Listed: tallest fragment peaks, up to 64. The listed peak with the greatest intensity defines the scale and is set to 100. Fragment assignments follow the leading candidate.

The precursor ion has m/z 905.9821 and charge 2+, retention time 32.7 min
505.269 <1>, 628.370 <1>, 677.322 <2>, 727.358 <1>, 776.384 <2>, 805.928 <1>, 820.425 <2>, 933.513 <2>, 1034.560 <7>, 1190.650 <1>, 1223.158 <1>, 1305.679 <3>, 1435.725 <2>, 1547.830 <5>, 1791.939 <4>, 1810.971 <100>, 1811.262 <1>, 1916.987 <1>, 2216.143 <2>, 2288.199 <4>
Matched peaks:
b4 505.269
b6 677.322
b7 776.384
y8 820.425
y9 933.513
y10 1034.560
y12 1190.650
y13 1305.679
First choice: YVLEDGVTLTTVGMSPK selected as M+1 (fairly high, 90%)
Mods: none
Molecular formula: C80H132N18O27S
Cleavages seen: 6 of 16
Measured neutral mass: 1809.950 Da (M+1 peak)
Residues whose order the peaks leave open: Y1-E4, T10-K17

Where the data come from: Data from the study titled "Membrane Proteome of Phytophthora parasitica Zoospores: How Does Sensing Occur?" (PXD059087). Species sampled: Phytophthora nicotianae. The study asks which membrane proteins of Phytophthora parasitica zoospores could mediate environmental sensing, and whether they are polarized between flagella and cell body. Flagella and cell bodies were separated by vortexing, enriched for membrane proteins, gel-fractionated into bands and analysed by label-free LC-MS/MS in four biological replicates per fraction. Conditions of this sample: material: zoospore flagella membrane fraction; time: zoospore stage; medium: V8 liquid medium, then 2% water agar for 7 days, zoospores released in water; extract: membrane-enriched (Mem-PER), SDS-PAGE gel band in-gel tryptic digest. The peptides result from digestion with trypsin. Mass spectrometer used: timsTOF Pro.